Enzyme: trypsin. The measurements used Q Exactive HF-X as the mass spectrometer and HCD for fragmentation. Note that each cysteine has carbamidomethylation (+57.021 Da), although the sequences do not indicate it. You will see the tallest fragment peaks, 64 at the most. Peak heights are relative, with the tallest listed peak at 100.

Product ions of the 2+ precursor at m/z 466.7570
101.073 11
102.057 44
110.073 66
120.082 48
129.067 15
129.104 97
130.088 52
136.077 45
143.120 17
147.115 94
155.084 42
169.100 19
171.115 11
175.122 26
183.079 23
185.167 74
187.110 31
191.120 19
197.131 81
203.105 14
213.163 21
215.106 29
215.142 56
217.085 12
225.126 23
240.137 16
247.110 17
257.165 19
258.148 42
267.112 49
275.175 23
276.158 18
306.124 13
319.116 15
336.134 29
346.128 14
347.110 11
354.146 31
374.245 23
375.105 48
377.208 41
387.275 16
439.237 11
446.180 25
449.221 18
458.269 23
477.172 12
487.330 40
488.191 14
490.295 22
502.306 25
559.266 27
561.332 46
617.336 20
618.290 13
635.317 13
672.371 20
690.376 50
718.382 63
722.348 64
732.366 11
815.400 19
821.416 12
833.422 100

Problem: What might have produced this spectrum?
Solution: {"EIEALTEK": "99%"}

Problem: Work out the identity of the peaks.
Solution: 102.06 (a1); 129.10 (y1-18); 130.09 (y1-17); 147.12 (y1); 215.14 (a2); 225.13 (b2-18); 258.15 (y2-18); 276.16 (y2); 377.21 (y3); 490.30 (y4); 561.33 (y5); 672.37 (y6-18); 690.38 (y6)